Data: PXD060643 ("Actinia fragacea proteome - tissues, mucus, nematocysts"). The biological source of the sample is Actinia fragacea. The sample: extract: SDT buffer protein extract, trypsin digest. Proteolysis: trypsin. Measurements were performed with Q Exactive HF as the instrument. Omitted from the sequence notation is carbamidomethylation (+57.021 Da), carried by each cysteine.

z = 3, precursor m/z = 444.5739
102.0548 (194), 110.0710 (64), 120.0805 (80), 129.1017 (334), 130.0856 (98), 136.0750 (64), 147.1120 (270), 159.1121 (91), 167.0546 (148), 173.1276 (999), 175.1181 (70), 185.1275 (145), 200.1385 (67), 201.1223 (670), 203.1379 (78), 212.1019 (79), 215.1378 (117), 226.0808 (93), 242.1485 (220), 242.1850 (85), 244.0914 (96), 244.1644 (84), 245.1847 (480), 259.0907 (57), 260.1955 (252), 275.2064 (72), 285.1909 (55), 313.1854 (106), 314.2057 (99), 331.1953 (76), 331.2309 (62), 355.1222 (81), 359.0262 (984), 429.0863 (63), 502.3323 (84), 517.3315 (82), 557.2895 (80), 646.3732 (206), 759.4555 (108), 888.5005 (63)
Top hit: SLENEIEELKK
Estimated confidence: 0.99
PTMs: none | Formula: C57H98N14O22 | Calculated mass: 1330.6980 Da | Mass error: +1.4 ppm | Intensity explained: 44% | Protein: Protein diaphanous homolog 2-like isoform X1 (LOC116294643, A0A6P8HZV1) | Protein positions: 491-501 | Measured neutral mass: 1330.700 Da | Order not fixed by the main ion series: S1-L2, E3-N4, E8-L9
Assigned peaks:
y1 147.1120
y2 275.2064
y4 517.3315
y5 646.3732
y6 759.4555
y7 888.5005
b2 201.1223
y1-H2O 129.1017
y1-NH3 130.0856
y9-H2O(2+) 557.2895
a2 173.1276
E immonium 102.0548